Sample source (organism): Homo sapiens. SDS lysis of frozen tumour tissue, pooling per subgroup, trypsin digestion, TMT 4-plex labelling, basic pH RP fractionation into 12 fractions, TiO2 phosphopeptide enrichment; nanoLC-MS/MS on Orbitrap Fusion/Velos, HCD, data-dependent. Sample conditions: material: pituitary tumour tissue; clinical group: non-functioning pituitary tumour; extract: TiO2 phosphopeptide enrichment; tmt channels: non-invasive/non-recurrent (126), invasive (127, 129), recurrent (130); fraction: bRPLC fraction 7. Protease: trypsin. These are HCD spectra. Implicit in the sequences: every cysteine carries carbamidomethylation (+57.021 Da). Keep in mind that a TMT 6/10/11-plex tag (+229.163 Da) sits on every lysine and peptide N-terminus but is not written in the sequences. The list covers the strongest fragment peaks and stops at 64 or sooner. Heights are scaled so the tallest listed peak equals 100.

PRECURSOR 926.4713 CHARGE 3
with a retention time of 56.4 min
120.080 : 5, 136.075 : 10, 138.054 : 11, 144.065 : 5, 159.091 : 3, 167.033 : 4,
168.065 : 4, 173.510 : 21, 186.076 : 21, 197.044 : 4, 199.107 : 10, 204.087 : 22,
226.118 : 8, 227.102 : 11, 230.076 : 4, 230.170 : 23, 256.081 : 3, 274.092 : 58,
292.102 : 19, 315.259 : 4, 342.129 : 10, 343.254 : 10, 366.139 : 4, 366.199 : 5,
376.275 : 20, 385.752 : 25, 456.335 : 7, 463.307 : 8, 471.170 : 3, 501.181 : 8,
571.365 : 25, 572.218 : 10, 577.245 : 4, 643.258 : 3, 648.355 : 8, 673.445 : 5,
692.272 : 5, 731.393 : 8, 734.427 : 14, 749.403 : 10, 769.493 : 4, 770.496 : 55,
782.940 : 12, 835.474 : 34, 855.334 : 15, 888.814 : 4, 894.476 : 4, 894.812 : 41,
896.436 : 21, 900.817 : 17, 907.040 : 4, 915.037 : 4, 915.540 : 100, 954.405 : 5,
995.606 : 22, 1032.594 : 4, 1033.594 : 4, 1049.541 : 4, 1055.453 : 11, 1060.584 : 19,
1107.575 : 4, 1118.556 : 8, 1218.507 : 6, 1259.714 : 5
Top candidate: ILDYTPQPPLSK and O-linked sugar of composition HexNAc1Hex1NeuAc2 (+947.323 Da), position not fixed by the fragments
Confidence: 0.90
Peak assignments:
120.080 : 5 ?, 136.075 : 10 imm Y, 138.054 : 11 HexNAc fragment oxonium, 144.065 : 5 HexNAc fragment oxonium, 159.091 : 3 ?, 167.033 : 4 ?,
168.065 : 4 HexNAc-2H2O oxonium, 173.510 : 21 ?, 186.076 : 21 HexNAc-H2O oxonium, 197.044 : 4 ?, 199.107 : 10 int. TP, 204.087 : 22 HexNAc oxonium,
226.118 : 8 int. PQ, 227.102 : 11 ?, 230.076 : 4 ?, 230.170 : 23 whole tag, 256.081 : 3 ?, 274.092 : 58 NeuAc-H2O oxonium,
292.102 : 19 NeuAc oxonium, 315.259 : 4 a1, 342.129 : 10 ?, 343.254 : 10 b1, 366.139 : 4 HexHexNAc oxonium, 366.199 : 5 ?,
376.275 : 20 y1, 385.752 : 25 y5++, 456.335 : 7 b2, 463.307 : 8 y2, 471.170 : 3 ?, 501.181 : 8 ?,
571.365 : 25 b3, 572.218 : 10 ?, 577.245 : 4 ?, 643.258 : 3 ?, 648.355 : 8 ?, 673.445 : 5 y4,
692.272 : 5 ?, 731.393 : 8 ?, 734.427 : 14 b4, 749.403 : 10 ?, 769.493 : 4 ?, 770.496 : 55 y5,
782.940 : 12 ?, 835.474 : 34 b5, 855.334 : 15 ?, 888.814 : 4 ?, 894.476 : 4 ?, 894.812 : 41 ?,
896.436 : 21 ?, 900.817 : 17 ?, 907.040 : 4 ?, 915.037 : 4 ?, 915.540 : 100 Y0++, 954.405 : 5 ?,
995.606 : 22 y7, 1032.594 : 4 a7, 1033.594 : 4 a7 isotope, 1049.541 : 4 ?, 1055.453 : 11 ?, 1060.584 : 19 b7,
1107.575 : 4 ?, 1118.556 : 8 ?, 1218.507 : 6 ?, 1259.714 : 5 y9